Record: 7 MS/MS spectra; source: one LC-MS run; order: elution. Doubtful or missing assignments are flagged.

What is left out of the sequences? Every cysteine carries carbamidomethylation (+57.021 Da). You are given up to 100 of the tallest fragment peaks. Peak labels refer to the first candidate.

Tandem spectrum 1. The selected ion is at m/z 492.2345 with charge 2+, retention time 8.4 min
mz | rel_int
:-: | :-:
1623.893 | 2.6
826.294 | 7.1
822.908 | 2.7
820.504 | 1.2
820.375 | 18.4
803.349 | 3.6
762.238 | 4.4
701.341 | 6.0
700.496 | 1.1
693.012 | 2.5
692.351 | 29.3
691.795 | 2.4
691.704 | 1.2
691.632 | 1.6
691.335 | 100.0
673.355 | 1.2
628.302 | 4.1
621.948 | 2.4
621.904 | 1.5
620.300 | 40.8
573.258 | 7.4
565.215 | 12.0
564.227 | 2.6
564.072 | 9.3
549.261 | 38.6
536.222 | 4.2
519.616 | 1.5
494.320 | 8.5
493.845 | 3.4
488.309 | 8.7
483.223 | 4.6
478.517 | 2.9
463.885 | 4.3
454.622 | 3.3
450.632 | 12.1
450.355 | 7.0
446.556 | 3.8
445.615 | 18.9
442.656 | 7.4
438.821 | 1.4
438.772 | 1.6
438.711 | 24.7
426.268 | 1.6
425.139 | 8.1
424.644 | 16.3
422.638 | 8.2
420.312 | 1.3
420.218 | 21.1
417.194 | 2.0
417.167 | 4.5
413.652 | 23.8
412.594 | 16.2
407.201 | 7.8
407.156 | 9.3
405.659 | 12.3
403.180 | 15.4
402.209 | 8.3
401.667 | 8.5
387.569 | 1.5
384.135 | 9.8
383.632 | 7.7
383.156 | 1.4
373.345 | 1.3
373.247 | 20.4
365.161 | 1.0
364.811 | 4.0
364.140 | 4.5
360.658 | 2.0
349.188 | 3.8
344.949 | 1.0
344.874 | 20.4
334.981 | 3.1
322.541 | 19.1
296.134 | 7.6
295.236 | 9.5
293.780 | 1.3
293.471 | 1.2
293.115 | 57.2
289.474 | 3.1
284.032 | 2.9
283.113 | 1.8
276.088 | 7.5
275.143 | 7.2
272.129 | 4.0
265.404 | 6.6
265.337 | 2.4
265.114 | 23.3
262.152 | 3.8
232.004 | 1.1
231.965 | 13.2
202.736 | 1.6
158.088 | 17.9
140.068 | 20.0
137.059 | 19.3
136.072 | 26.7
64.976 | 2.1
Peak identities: {"262.152": "y2", "349.188": "y3", "420.218": "y4", "549.261": "y5", "620.300": "y6", "691.335": "y7", "820.375": "y8", "293.115": "b2", "564.227": "b5", "402.209": "y4-H2O", "803.349": "y8-NH3", "265.114": "a2", "483.223": "precursor-H2O(2+)"}
Proposed peptide: YEAAEASSR [fairly high]
Mods: none; Calculated monoisotopic mass: 982.4356 Da; Precursor mass error: +19.2 ppm; Intensity explained: 35%; Protein: Phage-shock protein (pspA, I3R7X6); Neutral mass: 982.454 Da

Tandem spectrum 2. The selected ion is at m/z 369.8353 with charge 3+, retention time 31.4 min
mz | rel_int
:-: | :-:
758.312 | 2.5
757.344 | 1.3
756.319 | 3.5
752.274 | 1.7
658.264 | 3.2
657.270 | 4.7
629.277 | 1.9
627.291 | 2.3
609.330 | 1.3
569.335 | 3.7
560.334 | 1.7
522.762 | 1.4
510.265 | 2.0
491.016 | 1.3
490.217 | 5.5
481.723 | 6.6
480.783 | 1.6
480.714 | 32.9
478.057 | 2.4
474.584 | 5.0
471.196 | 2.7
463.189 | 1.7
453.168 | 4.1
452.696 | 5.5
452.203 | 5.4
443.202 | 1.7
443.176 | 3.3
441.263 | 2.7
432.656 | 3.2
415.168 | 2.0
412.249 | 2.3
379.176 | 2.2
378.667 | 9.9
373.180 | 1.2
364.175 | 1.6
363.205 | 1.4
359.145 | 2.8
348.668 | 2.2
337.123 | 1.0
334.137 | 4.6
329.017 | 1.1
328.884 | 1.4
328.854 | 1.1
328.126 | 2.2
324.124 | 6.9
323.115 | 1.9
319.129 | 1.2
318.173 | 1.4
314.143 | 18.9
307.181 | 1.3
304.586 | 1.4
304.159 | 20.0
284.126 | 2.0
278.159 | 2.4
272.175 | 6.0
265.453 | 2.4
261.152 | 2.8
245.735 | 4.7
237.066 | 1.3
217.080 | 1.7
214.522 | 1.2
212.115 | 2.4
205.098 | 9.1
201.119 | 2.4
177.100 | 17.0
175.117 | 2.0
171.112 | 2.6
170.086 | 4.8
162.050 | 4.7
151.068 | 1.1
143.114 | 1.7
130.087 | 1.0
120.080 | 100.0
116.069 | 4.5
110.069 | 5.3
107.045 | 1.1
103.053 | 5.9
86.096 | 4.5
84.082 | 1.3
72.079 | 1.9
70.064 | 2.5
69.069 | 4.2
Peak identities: {"175.117": "y1", "304.159": "y2", "490.217": "y4", "627.291": "y5", "314.143": "y5(2+)", "756.319": "y6", "378.667": "y6(2+)", "452.203": "y7(2+)", "480.714": "y8(2+)", "205.098": "b2", "443.202": "y7-H2O(2+)", "463.189": "b4-H2O", "177.100": "a2", "334.137": "GFE internal", "453.168": "EHAD internal", "471.196": "GFEH internal", "110.069": "H immonium", "120.080": "F immonium"}
Proposed peptide: FGFEHADER [high]
Mods: none; Calculated monoisotopic mass: 1106.4781 Da; Precursor mass error: +5.4 ppm; Intensity explained: 60%; Protein: N-acetyltransferase (E6P09_15510, A0A4P8PEE4); Neutral mass: 1106.484 Da

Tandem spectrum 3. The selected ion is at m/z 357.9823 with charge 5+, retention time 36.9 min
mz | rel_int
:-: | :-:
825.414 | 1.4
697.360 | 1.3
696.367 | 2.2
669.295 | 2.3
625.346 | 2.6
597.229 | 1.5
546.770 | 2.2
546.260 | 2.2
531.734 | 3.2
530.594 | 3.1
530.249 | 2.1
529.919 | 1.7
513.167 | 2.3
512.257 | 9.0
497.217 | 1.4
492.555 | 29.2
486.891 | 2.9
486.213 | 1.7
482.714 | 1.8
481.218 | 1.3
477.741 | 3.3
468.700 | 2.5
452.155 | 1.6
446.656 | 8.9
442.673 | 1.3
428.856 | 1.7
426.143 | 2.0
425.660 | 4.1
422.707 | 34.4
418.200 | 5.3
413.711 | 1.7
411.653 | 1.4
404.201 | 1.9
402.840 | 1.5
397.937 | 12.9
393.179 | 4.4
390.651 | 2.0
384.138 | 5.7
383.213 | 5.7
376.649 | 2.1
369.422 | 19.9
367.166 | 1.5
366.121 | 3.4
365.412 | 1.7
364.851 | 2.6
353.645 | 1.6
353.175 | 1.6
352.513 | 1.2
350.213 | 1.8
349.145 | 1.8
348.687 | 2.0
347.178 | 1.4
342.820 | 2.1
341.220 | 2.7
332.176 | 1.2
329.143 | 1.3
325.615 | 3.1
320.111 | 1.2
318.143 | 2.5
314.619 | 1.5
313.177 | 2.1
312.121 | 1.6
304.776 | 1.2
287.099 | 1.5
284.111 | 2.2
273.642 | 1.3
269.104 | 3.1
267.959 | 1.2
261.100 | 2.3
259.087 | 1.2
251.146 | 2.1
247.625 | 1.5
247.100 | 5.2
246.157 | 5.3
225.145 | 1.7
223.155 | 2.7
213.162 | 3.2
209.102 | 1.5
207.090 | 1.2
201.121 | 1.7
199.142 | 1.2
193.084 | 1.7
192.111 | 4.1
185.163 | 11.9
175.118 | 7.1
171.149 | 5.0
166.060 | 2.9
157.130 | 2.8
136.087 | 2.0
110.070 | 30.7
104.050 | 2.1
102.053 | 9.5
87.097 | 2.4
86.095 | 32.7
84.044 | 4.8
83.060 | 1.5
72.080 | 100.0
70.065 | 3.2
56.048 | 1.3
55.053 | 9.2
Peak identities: {"175.118": "y1", "246.157": "y2", "383.213": "y3", "192.111": "y3(2+)", "512.257": "y4", "625.346": "y5", "313.177": "y5(2+)", "696.367": "y6", "348.687": "y6(2+)", "825.414": "y7", "477.741": "y8(2+)", "546.260": "y9(2+)", "669.295": "y11(2+)", "529.919": "y13(3+)", "199.142": "b2", "225.145": "b4(2+)", "247.625": "y4-H2O(2+)", "404.201": "y7-H2O(2+)", "171.149": "a2", "209.102": "HA internal", "269.104": "HM internal", "497.217": "LHMD internal", "72.080": "V immonium", "84.044": "E-H2O immonium", "86.095": "L/I immonium", "102.053": "E immonium", "104.050": "M immonium", "110.070": "H immonium", "87.097": "L/I immonium+i", "530.249": "y13(3+)+i"}
Proposed peptide: VVLHMDHEEAIEHAR [high]
Mods: none; Calculated monoisotopic mass: 1784.8628 Da; Precursor mass error: +6.9 ppm; Intensity explained: 49%; Protein: DUF302 domain-containing protein (HFX_0694, I3R2F7); Neutral mass: 1784.875 Da

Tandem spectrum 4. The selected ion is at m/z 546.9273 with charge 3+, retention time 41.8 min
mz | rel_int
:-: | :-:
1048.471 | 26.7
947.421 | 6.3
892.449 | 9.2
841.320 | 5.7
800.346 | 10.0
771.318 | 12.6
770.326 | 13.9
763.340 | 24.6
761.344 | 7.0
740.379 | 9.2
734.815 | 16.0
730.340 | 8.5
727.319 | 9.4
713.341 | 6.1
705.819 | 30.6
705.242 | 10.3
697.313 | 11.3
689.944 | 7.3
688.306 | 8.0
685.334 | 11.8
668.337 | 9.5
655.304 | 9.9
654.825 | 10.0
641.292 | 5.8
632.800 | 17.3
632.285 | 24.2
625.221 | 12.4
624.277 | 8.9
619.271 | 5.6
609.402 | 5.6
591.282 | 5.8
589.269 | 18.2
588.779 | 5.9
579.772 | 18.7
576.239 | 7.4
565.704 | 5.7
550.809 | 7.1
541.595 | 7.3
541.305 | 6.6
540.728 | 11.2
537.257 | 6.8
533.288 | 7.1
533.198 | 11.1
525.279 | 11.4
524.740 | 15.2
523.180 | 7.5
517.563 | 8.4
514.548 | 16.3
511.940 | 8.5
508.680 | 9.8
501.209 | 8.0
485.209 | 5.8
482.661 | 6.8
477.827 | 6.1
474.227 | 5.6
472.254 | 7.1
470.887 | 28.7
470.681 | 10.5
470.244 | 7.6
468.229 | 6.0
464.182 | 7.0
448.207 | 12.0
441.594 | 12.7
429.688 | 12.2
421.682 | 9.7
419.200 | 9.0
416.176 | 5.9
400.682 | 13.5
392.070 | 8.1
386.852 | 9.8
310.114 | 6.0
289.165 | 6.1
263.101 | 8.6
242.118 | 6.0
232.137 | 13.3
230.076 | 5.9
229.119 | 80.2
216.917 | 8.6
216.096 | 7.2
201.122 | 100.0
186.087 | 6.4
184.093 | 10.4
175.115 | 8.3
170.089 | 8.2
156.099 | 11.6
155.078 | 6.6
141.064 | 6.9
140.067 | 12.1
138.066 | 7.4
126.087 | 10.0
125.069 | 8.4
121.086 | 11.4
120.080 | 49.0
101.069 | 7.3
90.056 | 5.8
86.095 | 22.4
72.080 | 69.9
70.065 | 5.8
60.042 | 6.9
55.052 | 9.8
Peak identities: {"175.115": "y1", "470.244": "y4", "685.334": "y6", "800.346": "y7", "400.682": "y7(2+)", "947.421": "y8", "474.227": "y8(2+)", "1048.471": "y9", "524.740": "y9(2+)", "588.779": "y10(2+)", "632.285": "y11(2+)", "705.819": "y12(2+)", "770.326": "y13(2+)", "229.119": "b2", "591.282": "b5", "579.772": "y10-H2O(2+)", "697.313": "y12-NH3(2+)", "761.344": "y13-H2O(2+)", "201.122": "a2", "72.080": "V immonium", "101.069": "Q immonium", "120.080": "F immonium"}
Proposed peptide: VEFSQTFDNTGTHR [high]
Mods: none; Calculated monoisotopic mass: 1637.7434 Da; Precursor mass error: +10.2 ppm; Intensity explained: 42%; Protein: Magnesium chelatase (HFX_1268, I3R421); Neutral mass: 1637.760 Da

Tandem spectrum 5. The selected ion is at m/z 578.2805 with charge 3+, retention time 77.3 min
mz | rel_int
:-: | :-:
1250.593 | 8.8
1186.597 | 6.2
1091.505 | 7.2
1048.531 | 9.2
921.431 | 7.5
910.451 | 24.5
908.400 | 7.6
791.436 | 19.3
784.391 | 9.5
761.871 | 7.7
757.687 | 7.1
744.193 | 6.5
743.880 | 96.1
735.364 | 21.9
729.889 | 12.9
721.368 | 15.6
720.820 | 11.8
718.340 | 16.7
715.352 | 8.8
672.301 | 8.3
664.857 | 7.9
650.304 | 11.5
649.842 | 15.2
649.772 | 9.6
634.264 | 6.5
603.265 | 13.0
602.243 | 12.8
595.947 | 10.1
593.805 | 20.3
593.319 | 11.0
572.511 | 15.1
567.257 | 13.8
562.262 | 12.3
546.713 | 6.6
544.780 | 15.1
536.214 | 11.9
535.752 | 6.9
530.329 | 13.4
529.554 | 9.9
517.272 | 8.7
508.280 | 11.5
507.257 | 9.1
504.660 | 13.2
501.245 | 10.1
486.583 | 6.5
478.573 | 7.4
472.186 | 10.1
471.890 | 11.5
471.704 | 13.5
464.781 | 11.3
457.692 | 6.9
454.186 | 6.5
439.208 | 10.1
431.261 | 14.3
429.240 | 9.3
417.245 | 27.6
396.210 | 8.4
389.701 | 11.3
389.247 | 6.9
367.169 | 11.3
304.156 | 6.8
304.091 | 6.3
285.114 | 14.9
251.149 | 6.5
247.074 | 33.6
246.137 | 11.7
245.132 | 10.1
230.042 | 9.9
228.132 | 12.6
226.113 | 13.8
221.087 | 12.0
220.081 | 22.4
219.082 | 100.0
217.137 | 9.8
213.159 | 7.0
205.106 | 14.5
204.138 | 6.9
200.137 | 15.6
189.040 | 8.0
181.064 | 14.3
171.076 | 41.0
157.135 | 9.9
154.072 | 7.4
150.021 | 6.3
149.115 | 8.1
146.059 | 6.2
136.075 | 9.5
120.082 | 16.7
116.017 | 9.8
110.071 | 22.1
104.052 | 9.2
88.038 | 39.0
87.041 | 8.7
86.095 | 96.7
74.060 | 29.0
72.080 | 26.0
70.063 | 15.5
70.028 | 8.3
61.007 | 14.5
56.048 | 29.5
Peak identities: {"304.156": "y2", "417.245": "y3", "530.329": "y4", "791.436": "y6", "1048.531": "y8", "649.842": "y10(2+)", "715.352": "y11(2+)", "743.880": "y12(2+)", "247.074": "b2", "304.091": "b3", "602.243": "b10(2+)", "735.364": "y12-NH3(2+)", "536.214": "b9-H2O(2+)", "649.772": "b11-H2O(2+)", "88.038": "a1", "219.082": "a2", "439.208": "GMIH internal", "86.095": "L/I immonium", "104.052": "M immonium", "110.071": "H immonium", "120.082": "F immonium"}
Proposed peptide: DMGMIHQEFNLIER [high]
Mods: none; Calculated monoisotopic mass: 1731.8073 Da; Precursor mass error: +7.2 ppm; Intensity explained: 39%; Protein: Phosphonate ABC transporter ATP-binding protein (phnC2, I3R6I6); Neutral mass: 1731.820 Da

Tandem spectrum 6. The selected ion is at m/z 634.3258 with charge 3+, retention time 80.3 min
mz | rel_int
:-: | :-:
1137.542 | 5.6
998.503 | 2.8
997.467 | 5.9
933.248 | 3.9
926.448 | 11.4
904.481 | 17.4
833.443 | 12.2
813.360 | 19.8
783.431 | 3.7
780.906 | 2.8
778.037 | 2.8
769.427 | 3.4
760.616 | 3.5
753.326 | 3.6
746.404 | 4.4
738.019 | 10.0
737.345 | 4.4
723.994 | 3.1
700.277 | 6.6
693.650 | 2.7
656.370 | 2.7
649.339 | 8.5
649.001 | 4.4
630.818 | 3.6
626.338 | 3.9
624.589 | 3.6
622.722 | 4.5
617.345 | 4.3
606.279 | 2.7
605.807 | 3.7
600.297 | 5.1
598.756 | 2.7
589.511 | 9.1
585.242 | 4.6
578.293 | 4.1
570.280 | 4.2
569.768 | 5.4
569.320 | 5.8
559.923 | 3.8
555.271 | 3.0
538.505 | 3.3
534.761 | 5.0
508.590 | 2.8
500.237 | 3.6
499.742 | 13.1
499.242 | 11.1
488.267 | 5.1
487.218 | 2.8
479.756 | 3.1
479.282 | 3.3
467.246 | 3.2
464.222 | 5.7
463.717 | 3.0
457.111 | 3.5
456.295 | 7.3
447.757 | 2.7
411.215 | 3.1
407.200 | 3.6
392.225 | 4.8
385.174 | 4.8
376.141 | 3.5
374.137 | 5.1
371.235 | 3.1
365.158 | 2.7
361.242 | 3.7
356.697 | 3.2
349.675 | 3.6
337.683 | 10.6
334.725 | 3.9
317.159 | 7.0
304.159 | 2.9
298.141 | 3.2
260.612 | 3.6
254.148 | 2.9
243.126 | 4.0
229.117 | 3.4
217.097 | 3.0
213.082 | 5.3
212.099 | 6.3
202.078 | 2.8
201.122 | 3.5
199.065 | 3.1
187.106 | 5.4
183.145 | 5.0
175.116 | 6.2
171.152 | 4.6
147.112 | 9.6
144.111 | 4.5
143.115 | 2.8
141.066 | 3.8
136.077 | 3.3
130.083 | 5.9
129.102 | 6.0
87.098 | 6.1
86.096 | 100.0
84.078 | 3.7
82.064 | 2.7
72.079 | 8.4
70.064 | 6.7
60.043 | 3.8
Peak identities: {"147.112": "y1", "746.404": "y6", "833.443": "y7", "904.481": "y8", "488.267": "y9(2+)", "813.360": "b8", "926.448": "b9", "997.467": "b10", "129.102": "y1-H2O", "371.235": "y3-H2O", "479.756": "y9-NH3(2+)", "1137.542": "b12-H2O", "298.141": "PAE internal", "374.137": "PM(+15.99)E internal", "385.174": "PAES internal", "487.218": "LPM(+15.99)E internal", "70.064": "P immonium", "86.096": "L/I immonium"}
Proposed peptide: IPAESAEDLAASLPM(+15.99)EIK [fairly high]
Mods: oxidation on M15; Calculated monoisotopic mass: 1899.9499 Da; Precursor mass error: +3.0 ppm; Intensity explained: 38%; Protein: DUF2267 domain-containing protein (HFX_1777, I3R5H2); Neutral mass: 1899.956 Da

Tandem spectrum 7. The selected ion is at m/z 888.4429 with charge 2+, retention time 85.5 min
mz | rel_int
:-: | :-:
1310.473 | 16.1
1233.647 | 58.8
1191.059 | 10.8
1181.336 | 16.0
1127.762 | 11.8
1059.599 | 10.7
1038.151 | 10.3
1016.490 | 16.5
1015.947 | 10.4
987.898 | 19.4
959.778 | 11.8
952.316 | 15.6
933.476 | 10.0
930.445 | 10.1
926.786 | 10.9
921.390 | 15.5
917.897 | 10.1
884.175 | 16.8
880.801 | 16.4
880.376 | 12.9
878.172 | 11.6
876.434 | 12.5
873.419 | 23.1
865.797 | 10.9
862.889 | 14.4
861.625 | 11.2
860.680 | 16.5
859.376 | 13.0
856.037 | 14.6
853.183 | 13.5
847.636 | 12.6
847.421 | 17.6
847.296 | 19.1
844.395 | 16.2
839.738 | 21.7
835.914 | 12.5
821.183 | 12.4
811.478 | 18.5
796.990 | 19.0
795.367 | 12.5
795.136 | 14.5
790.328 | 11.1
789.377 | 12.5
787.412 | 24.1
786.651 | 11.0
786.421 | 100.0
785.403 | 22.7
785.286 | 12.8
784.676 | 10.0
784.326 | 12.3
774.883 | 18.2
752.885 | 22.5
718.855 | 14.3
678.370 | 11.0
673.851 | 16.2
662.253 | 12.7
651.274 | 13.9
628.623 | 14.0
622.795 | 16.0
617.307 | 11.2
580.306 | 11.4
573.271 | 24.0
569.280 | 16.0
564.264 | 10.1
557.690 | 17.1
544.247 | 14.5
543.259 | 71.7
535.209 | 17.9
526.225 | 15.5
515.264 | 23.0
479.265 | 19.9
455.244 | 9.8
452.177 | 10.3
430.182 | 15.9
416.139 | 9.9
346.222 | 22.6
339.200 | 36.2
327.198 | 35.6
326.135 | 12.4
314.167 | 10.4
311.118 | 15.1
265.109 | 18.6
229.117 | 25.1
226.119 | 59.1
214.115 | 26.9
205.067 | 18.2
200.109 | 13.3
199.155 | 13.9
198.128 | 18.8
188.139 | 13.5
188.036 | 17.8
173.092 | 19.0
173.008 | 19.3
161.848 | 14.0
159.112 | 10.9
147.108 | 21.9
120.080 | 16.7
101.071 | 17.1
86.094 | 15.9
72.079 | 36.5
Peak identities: {"1233.647": "y11", "673.851": "y12(2+)", "786.421": "y14(2+)", "205.067": "b2", "430.182": "b4", "543.259": "b5", "876.434": "y8-H2O", "479.265": "b5-CH4SO", "526.225": "b5-NH3", "515.264": "a5", "86.094": "L/I immonium", "101.071": "Q immonium", "120.080": "F immonium"}
Proposed peptide: GM(+15.99)PQIPIEIDSDGFIK [low]
Neutral mass: 1774.871 Da

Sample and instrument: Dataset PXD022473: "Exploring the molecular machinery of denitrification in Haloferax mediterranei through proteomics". Source species: Haloferax mediterranei ATCC 33500. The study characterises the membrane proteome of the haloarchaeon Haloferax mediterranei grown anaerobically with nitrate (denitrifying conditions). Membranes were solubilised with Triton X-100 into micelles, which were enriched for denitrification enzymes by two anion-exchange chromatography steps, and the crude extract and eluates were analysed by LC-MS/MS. Recorded for this sample: strain: R-4 (ATCC 33500); material: membrane fraction (detergent micelles); genotype: wild type; treatment: anaerobic with 50 mM nitrate (denitrifying); time: 6 days anaerobic incubation; medium: 20% salt water with 0.5% yeast extract; extract: Triton X-100 solubilised membrane proteins; method: reversed-phase peptide LC, positive ESI QTOF, Auto MS/MS. The peptides result from digestion with trypsin. Peptides were fragmented with CID.